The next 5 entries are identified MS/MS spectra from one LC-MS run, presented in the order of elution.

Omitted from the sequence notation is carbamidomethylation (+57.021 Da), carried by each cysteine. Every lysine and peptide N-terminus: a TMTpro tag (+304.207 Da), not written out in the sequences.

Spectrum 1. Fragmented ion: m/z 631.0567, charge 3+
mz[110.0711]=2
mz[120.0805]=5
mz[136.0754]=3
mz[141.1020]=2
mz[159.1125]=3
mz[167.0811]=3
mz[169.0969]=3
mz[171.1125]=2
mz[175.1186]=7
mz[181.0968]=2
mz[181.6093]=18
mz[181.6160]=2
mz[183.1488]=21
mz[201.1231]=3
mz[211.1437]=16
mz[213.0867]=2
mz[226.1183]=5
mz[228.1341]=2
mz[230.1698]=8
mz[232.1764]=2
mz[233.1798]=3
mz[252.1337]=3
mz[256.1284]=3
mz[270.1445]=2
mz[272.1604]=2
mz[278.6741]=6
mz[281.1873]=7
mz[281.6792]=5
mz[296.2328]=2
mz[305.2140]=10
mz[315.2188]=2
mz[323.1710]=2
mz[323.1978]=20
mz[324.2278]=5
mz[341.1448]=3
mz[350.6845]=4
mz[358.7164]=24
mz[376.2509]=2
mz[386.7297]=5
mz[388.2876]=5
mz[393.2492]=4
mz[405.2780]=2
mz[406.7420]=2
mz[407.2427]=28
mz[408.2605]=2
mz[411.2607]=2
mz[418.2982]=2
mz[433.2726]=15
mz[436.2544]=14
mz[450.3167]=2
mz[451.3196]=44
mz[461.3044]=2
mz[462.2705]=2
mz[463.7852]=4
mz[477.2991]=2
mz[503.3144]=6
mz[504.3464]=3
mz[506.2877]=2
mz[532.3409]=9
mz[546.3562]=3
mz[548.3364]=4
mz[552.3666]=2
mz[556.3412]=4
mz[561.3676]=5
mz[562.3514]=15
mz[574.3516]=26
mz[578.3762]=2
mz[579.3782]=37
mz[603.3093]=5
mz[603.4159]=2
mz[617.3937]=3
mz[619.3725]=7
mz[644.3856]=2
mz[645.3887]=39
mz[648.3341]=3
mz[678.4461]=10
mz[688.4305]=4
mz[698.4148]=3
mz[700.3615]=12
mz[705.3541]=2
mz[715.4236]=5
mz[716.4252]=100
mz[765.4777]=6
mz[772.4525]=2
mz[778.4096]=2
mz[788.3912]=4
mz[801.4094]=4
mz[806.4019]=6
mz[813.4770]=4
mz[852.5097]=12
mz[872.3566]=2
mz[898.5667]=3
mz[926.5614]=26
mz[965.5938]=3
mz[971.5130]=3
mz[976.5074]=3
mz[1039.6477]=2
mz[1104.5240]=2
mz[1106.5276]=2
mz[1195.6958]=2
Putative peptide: PTAAAPIISSVQK
Assignment confidence: 99%
Mass error: +2.5 ppm; Intensity explained: 57%; Backbone bonds with an ion: 11 of 12; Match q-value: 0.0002; From protein: Polyphosphoinositide phosphatase (FIG4, Q92562); Measured neutral mass: 1890.148 Da
Peak labels:
| m/z | ion |
|---|---|
| 451.32 | y1 |
| 579.38 | y2 |
| 678.45 | y3 |
| 765.48 | y4 |
| 852.51 | y5 |
| 965.59 | y6 |
| 503.31 | b2 |
| 574.35 | b3 |
| 645.39 | b4 |
| 716.43 | b5 |
| 813.48 | b6 |
| 926.56 | b7 |
| 1039.65 | b8 |
| 561.37 | y2-H2O |
| 562.35 | y2-NH3 |
| 281.68 | y2-NH3++ |
| 556.34 | b3-H2O |
| 698.41 | b5-H2O |
| 1195.70 | b10-H2O |
| 546.36 | a3 |
| 617.39 | a4 |
| 688.43 | a5 |
| 898.57 | a7 |
| 141.10 | internal AP-CO |
| 169.10 | internal AP |
| 183.15 | internal PI-CO |
| 201.12 | internal IS |
| 211.14 | internal PI |
| 228.13 | internal VQ |
| 324.23 | internal PII |
| 411.26 | internal PIIS |
| 305.21 | tag ion |

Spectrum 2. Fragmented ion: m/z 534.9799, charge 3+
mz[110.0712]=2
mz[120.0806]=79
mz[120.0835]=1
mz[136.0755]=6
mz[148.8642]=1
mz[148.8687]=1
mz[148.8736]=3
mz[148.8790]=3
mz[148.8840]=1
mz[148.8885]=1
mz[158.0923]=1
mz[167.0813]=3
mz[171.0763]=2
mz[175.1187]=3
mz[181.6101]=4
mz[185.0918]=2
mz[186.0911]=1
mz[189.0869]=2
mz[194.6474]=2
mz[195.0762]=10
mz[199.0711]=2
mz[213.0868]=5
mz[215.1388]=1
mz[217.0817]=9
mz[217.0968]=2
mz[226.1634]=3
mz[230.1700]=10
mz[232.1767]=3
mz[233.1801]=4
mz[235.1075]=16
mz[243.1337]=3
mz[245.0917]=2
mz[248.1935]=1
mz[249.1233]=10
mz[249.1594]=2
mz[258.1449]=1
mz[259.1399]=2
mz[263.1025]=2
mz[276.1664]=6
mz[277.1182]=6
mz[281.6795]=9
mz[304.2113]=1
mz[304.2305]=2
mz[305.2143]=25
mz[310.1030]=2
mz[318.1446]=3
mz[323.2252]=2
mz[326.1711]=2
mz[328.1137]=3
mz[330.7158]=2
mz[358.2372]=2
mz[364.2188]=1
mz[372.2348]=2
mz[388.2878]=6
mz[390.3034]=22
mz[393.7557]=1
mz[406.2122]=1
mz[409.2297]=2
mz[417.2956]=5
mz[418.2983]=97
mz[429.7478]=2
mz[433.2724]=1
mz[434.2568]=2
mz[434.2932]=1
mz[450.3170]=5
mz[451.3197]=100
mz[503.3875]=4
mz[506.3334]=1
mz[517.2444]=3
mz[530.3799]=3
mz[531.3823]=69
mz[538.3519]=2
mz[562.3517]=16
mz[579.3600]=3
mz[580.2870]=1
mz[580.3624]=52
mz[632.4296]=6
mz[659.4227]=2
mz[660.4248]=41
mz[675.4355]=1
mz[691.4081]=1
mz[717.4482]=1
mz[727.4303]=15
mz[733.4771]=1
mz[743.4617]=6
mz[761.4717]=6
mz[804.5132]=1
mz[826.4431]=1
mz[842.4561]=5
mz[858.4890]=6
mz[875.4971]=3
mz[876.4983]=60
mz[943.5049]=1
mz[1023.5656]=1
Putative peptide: IIETDFEK
Assignment confidence: 99%
Mass error: +1.1 ppm; Intensity explained: 81%; Backbone bonds with an ion: 7 of 7; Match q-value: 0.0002; From protein: Zinc transporter ZIP3 (SLC39A3, Q9BRY0); Measured neutral mass: 1601.918 Da
Peak labels:
| m/z | ion |
|---|---|
| 451.32 | y1 |
| 226.16 | y1++ |
| 580.36 | y2 |
| 727.43 | y3 |
| 364.22 | y3++ |
| 842.46 | y4 |
| 943.50 | y5 |
| 418.30 | b1 |
| 531.38 | b2 |
| 660.42 | b3 |
| 761.47 | b4 |
| 876.50 | b5 |
| 1023.57 | b6 |
| 434.29 | y1-NH3 |
| 562.35 | y2-H2O |
| 281.68 | y2-H2O++ |
| 743.46 | b4-H2O |
| 858.49 | b5-H2O |
| 390.30 | a1 |
| 503.39 | a2 |
| 632.43 | a3 |
| 733.48 | a4 |
| 189.09 | internal TD-CO |
| 199.07 | internal TD-H2O |
| 215.14 | internal IE-CO |
| 217.08 | internal TD |
| 235.11 | internal DF-CO |
| 243.13 | internal IE |
| 249.12 | internal FE-CO |
| 263.10 | internal DF |
| 277.12 | internal FE |
| 120.08 | imm(F) |
| 305.21 | tag ion |

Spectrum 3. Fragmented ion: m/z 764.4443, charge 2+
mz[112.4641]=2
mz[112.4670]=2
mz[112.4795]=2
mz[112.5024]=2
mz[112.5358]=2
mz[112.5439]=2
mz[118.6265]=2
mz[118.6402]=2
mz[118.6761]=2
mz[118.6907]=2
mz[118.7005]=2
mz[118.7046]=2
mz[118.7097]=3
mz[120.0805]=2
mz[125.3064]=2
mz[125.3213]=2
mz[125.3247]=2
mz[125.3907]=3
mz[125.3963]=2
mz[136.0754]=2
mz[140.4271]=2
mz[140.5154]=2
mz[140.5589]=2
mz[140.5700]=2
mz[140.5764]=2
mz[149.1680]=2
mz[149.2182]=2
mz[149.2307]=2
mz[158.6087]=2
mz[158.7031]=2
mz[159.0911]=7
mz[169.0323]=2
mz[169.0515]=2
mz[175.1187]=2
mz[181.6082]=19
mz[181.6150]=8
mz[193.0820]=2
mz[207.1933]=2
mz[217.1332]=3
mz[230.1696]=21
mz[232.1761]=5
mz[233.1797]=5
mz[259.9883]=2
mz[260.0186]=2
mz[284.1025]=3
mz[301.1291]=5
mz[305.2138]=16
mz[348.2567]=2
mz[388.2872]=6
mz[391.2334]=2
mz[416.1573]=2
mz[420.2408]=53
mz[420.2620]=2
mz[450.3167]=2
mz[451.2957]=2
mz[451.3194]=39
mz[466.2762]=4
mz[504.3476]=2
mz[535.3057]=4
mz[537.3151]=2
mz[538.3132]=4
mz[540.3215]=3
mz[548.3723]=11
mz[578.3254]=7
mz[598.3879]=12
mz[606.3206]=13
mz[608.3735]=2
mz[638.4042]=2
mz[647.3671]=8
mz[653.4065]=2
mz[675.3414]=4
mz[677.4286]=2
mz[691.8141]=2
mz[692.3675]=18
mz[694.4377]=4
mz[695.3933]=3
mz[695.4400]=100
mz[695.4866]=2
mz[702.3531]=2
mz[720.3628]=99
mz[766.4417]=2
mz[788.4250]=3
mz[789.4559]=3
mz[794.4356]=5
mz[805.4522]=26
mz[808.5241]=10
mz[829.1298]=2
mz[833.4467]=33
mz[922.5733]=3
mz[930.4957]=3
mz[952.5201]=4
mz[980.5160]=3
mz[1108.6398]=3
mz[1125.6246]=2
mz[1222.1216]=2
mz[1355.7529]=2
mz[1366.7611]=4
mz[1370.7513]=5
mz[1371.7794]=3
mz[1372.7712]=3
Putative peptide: DWNIPFK
Assignment confidence: 99%
Mass error: -0.1 ppm; Intensity explained: 64%; Backbone bonds with an ion: 6 of 6; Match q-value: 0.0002; From protein: MKI67 FHA domain-interacting nucleolar phosphoprotein (NIFK, Q9BYG3); Measured neutral mass: 1526.874 Da
Peak labels:
| m/z | ion |
|---|---|
| 451.32 | y1 |
| 598.39 | y2 |
| 695.44 | y3 |
| 808.52 | y4 |
| 922.57 | y5 |
| 1108.64 | y6 |
| 420.24 | b1 |
| 606.32 | b2 |
| 720.36 | b3 |
| 833.45 | b4 |
| 930.50 | b5 |
| 677.43 | y3-H2O |
| 702.35 | b3-H2O |
| 578.33 | a2 |
| 692.37 | a3 |
| 805.45 | a4 |
| 301.13 | internal WN |
| 120.08 | imm(F) |
| 159.09 | imm(W) |
| 305.21 | tag ion |

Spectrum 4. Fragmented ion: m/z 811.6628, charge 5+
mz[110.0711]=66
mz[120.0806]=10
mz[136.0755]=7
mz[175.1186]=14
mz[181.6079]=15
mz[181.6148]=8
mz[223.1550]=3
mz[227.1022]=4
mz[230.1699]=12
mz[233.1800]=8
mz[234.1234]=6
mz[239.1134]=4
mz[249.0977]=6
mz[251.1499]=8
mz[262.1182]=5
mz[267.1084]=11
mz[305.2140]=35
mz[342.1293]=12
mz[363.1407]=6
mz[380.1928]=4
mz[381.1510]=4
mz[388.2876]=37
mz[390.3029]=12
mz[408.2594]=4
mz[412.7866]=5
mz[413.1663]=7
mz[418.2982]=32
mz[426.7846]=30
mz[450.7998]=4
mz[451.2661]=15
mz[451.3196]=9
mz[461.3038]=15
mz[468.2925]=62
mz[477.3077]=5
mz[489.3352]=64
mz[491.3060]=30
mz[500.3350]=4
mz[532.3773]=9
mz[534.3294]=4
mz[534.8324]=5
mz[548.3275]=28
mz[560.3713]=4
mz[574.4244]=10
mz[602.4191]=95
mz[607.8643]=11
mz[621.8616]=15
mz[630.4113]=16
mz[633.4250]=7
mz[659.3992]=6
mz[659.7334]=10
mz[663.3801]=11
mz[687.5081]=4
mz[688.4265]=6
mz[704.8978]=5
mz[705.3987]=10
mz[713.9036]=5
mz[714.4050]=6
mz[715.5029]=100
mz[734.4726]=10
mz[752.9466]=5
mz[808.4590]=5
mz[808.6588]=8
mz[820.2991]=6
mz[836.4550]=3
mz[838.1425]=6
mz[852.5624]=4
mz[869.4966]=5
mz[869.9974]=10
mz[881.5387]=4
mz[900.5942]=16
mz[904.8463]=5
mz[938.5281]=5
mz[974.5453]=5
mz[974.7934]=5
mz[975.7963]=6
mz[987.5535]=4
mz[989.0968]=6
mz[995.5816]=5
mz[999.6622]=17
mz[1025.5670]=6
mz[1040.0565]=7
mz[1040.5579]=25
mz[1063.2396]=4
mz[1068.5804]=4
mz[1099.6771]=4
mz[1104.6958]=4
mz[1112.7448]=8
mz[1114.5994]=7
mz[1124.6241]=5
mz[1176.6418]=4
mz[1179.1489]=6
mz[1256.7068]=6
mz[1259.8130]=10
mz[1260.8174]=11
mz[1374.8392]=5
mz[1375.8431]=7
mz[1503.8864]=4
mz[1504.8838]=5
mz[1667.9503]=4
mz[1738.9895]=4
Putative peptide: IAILHENFTTVKPEDAYEDFIVKPPVR
Assignment confidence: 99%
Mass error: +0.4 ppm; Intensity explained: 74%; Backbone bonds with an ion: 18 of 26; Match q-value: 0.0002; From protein: Cytoplasmic dynein 1 light intermediate chain 2 (DYNC1LI2, O43237); Measured neutral mass: 4053.278 Da
Peak labels:
| m/z | ion |
|---|---|
| 175.12 | y1 |
| 468.29 | y4 |
| 900.59 | y5 |
| 450.80 | y5++ |
| 999.66 | y6 |
| 500.34 | y6++ |
| 1112.74 | y7 |
| 1259.81 | y8 |
| 630.41 | y8++ |
| 1374.84 | y9 |
| 1503.89 | y10 |
| 869.50 | y12++ |
| 1040.06 | y15++ |
| 418.30 | b1 |
| 489.34 | b2 |
| 602.42 | b3 |
| 715.50 | b4 |
| 852.56 | b5 |
| 426.78 | b5++ |
| 491.31 | b6++ |
| 548.33 | b7++ |
| 621.86 | b8++ |
| 659.40 | b12+++ |
| 451.27 | y4-NH3 |
| 663.38 | b9-H2O++ |
| 713.90 | b10-H2O++ |
| 390.30 | a1 |
| 574.42 | a3 |
| 687.51 | a4 |
| 223.16 | internal LH-CO |
| 227.10 | internal PE |
| 234.12 | internal NF-CO |
| 239.11 | internal HE-CO |
| 249.10 | internal HE-H2O |
| 251.15 | internal LH |
| 262.12 | internal NF |
| 267.11 | internal HE |
| 342.13 | internal PED |
| 363.14 | internal HEN-H2O |
| 380.19 | internal LHE |
| 381.15 | internal HEN |
| 413.17 | internal PEDA |
| 532.38 | internal VK |
| 633.43 | internal TVK |
| 734.47 | internal TTVK |
| 110.07 | imm(H) |
| 120.08 | imm(F) |
| 136.08 | imm(Y) |
| 305.21 | tag ion |
| 659.73 | b12+++ M+1 |
| 714.41 | b10-H2O++ M+1 |
| 870.00 | y12++ M+1 |
| 1260.82 | y8 M+1 |
| 1375.84 | y9 M+1 |
| 1504.88 | y10 M+1 |

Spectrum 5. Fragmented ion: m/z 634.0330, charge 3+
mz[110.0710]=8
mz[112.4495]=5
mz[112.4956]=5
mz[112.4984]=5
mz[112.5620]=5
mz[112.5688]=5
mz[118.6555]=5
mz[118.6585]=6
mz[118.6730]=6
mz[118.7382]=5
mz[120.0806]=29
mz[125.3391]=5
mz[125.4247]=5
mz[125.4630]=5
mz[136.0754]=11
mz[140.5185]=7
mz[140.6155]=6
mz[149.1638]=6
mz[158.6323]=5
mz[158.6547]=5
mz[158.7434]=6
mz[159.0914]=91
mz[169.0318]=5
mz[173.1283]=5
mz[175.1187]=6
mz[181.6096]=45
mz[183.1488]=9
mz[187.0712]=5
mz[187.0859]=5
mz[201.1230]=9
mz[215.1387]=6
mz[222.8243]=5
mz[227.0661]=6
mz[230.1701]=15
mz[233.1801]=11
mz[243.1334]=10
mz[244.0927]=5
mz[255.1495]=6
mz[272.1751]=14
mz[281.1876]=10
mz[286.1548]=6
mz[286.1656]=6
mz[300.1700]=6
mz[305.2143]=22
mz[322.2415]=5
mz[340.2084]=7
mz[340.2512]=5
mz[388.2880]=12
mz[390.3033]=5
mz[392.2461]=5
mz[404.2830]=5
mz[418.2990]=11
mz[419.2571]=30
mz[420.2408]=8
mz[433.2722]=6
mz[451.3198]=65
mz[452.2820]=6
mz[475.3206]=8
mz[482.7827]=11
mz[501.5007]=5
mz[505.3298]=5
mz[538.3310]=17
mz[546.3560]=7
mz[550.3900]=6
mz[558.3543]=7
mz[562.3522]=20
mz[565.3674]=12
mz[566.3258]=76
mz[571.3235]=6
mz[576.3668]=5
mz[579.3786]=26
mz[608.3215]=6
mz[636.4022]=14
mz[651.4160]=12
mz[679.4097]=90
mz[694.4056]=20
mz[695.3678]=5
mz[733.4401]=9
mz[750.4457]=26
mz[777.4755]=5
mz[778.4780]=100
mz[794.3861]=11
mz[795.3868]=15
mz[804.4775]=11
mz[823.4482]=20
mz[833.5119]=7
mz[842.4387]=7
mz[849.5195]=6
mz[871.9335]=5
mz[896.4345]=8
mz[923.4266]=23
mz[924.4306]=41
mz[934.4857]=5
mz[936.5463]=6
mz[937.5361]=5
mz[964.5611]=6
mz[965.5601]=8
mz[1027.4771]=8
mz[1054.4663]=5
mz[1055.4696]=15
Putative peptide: NFIVWLEDQK
Assignment confidence: 99%
Mass error: +1.1 ppm; Intensity explained: 50%; Backbone bonds with an ion: 9 of 9; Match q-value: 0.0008; From protein: RNA transcription, translation and transport factor protein (RTRAF, Q9Y224); Measured neutral mass: 1899.077 Da
Peak labels:
| m/z | ion |
|---|---|
| 451.32 | y1 |
| 579.38 | y2 |
| 694.41 | y3 |
| 823.45 | y4 |
| 419.26 | b1 |
| 566.33 | b2 |
| 679.41 | b3 |
| 778.48 | b4 |
| 964.56 | b5 |
| 562.35 | y2-NH3 |
| 538.33 | a2 |
| 651.42 | a3 |
| 215.14 | internal LE-CO |
| 243.13 | internal LE |
| 244.09 | internal DQ |
| 272.18 | internal WL-CO |
| 286.15 | internal VW |
| 300.17 | internal WL |
| 120.08 | imm(F) |
| 159.09 | imm(W) |
| 305.21 | tag ion |

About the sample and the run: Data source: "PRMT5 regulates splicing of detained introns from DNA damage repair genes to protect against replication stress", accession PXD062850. The sample was obtained from Homo sapiens. Conditions of this sample: material: Merkel cell carcinoma cells. Peptides were generated by digestion with trypsin. Tandem mass spectra were obtained on Orbitrap Eclipse by means of HCD fragmentation.